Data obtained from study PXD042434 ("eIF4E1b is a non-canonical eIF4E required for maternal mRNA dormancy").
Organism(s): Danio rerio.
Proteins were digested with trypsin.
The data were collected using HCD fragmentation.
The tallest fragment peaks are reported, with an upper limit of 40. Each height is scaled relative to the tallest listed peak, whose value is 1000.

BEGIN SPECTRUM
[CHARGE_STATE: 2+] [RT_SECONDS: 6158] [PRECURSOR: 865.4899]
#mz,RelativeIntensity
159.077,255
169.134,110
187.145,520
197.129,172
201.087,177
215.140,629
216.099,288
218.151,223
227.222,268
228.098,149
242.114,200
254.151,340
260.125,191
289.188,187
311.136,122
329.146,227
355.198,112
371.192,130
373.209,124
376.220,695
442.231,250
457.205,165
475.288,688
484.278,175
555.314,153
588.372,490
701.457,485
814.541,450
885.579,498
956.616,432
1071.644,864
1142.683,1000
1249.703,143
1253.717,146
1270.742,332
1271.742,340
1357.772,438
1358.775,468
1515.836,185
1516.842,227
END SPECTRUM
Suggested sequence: ITGTSQADAALLIVSAAK (confident, 99%)
Molecular formula: C75H132N20O26 | Precursor mass error: +1.8 ppm | Bond coverage: 14 of 17 | Peptide ends: one end was not made by the enzyme | Order taken from the database: I1-T2, G3-T4, A17-K18
Peaks accounted for: 1142.68 is y12 | 1071.64 is y11 | 376.22 is y4 | 475.29 is y5 | 215.14 is b2 | 187.15 is a2 | 885.58 is y9 | 588.37 is y6 | 701.46 is y7 | 1358.78 is y14 M+1 | 814.54 is y8 | 1357.77 is y14 | 956.62 is y10 | 1271.74 is y13 M+1 | 254.15 is b3-18 | 1270.74 is y13 | 216.10 is int SQ | 159.08 is int TG | 442.23 is b5-18 | 329.15 is int ADAA | 1516.84 is y16 M+1 | 218.15 is y2 | 242.11 is int TGT-18 | 260.13 is int TGT | 289.19 is y3 | 1515.84 is y16 | 197.13 is b2-18 | 1253.72 is y13-17 | 371.19 is int DAAL | 373.21 is b4 | 355.20 is b4-18